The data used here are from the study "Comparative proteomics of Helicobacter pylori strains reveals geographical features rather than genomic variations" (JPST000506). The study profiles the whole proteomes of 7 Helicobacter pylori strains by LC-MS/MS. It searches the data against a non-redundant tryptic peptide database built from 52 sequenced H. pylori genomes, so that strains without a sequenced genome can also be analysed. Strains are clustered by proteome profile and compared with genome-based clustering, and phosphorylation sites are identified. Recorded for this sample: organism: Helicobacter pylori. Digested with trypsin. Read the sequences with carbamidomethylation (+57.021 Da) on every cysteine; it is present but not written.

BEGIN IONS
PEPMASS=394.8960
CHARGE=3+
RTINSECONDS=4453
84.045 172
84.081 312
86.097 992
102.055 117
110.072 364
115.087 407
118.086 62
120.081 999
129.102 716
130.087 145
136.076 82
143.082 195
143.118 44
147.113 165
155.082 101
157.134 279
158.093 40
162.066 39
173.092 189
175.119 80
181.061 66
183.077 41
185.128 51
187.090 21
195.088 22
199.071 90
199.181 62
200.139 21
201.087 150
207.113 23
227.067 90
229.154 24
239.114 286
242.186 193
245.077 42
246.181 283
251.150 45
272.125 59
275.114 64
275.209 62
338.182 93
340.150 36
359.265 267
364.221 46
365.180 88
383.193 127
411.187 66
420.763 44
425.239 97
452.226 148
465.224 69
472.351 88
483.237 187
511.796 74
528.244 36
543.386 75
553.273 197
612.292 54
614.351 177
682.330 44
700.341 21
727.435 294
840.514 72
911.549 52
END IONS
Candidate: AAEAIIN(-17.03)ELKK (70%)
Marked peaks:
immonium E-H2O: 84.045
immonium K-NH3: 84.081
immonium L/I: 86.097
immonium E: 102.055
a2: 115.087
y1-H2O: 129.102
y1-NH3: 130.087
b2: 143.082
y1: 147.113
b3: 272.125
y2: 275.209
internal IN(-17.03)E: 340.150
y6^2: 364.221
y7^2: 420.763
y9-H2O^2: 511.796
y5: 614.351
y6: 727.435
y7: 840.514
y8: 911.549